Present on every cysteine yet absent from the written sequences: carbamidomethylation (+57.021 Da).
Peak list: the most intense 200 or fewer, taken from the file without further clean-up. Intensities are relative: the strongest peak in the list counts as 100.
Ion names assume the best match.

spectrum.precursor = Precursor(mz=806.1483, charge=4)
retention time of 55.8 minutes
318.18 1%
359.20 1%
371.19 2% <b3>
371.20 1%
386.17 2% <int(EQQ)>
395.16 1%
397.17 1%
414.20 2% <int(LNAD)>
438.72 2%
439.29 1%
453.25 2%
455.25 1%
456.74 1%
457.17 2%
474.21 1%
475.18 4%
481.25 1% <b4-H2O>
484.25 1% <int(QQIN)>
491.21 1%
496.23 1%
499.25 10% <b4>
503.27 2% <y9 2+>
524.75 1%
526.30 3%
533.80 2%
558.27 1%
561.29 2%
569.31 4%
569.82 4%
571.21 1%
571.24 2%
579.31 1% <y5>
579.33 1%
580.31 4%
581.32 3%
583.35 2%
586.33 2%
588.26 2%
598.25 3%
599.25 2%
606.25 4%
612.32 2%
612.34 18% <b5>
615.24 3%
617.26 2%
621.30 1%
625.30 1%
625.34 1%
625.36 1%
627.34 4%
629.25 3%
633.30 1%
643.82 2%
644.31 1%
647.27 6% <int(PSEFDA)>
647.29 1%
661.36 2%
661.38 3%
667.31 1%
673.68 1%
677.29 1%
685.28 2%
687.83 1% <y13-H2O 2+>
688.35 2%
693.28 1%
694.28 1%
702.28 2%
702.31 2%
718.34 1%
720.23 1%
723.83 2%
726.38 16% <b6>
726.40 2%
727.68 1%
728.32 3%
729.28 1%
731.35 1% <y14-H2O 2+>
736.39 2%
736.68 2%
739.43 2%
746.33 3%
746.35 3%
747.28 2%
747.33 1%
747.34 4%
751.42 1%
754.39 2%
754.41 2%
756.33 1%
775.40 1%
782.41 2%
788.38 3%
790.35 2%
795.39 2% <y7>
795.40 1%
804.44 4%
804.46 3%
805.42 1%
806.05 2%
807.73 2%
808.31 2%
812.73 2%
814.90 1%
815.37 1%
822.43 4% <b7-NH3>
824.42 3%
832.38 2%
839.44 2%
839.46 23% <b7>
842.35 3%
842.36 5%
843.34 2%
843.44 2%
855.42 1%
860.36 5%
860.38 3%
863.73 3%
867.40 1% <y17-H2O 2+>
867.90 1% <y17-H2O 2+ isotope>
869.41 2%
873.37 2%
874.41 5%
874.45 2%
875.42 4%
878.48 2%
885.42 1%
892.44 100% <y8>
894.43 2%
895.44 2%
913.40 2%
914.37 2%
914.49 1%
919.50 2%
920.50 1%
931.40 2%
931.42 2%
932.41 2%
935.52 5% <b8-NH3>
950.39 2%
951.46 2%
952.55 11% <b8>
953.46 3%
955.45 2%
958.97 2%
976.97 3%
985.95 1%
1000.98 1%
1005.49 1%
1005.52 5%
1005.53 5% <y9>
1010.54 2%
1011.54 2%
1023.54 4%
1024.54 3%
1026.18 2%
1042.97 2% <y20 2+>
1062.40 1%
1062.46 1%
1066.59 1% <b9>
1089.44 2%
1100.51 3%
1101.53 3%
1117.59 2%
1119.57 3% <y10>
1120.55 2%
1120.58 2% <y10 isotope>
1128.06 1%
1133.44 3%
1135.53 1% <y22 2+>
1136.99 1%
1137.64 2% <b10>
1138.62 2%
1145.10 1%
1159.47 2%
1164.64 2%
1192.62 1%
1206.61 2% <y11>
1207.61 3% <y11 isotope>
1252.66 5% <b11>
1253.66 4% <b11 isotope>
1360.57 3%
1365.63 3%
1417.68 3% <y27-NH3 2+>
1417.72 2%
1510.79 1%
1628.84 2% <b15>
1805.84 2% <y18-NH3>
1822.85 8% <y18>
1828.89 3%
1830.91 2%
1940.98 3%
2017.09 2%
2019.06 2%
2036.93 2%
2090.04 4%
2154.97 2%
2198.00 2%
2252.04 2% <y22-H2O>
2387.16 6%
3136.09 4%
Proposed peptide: IEQQINILNADFAGTNSDASNIPSEFDAVK
Confidence in the match: 90%
Other contenders: nothing close
Calculated monoisotopic mass: 3220.5524 Da
Intensity explained: 43%
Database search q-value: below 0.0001
Order not fixed by the main ion series: I1-Q3, A13-T15, N16-A19, S24-E25, F26-K30

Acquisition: In terms of species, the sample is from Chryseobacterium nematophagum. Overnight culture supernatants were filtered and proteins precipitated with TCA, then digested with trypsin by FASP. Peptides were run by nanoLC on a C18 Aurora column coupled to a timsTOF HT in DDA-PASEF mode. Recorded for this sample: material: culture supernatant (secreted proteins); genotype: wild type; time: overnight culture; extract: TCA precipitation. The proteins were cleaved with trypsin. Source instrument: timsTOF HT.